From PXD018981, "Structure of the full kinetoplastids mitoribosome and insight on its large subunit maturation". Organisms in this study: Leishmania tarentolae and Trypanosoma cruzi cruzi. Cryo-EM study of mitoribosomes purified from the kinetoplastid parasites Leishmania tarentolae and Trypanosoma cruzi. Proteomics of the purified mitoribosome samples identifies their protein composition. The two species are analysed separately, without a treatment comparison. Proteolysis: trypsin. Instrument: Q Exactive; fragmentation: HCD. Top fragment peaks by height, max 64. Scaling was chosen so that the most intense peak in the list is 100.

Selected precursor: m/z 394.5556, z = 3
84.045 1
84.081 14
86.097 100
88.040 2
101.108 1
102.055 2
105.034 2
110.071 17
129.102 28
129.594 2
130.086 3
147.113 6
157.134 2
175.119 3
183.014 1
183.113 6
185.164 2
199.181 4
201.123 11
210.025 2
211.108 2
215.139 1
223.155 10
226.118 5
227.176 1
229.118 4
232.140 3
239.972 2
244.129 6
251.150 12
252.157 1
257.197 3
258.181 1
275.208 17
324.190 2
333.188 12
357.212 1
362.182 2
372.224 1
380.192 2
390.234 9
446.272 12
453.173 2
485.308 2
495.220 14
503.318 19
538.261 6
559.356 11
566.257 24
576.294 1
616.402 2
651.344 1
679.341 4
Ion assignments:
- y1, 147.113
- y2, 275.208
- y3, 390.234
- y4, 503.318
- y5, 616.402
- b2, 251.150
- b3, 380.192
- b4, 495.220
- b5, 566.257
- b6, 679.341
- y1-18, 129.102
- y1-17, 130.086
- y2-18, 257.197
- y2-17, 258.181
- y2-17(2+), 129.594
- y3-18, 372.224
- y4-18, 485.308
- b3-18, 362.182
- a2, 223.155
- a5, 538.261
- a6, 651.344
- internal-IL-28, 199.181
- internal-LD-28, 201.123
- internal-IL, 227.176
- internal-LD, 229.118
- internal-DK, 244.129
- internal-LDK, 357.212
- imm. E-18, 84.045
- imm. K-17, 84.081
- imm. L/I, 86.097
- imm. D, 88.040
- imm. K, 101.108
- imm. E, 102.055
- imm. H, 110.071
Interpretation: HIEDAILDKK (confident)
Modifications: none
Mass error: -0.2 ppm
Share of listed intensity explained: 82%
Bond coverage: 8 of 9
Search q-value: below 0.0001
Source protein: Uncharacterized protein (LtaPh_2117000, A0A640KFB9)
Position in protein: 435-444
Taxon: Leishmania tarentolae
Stretches of unproven order: H1-I2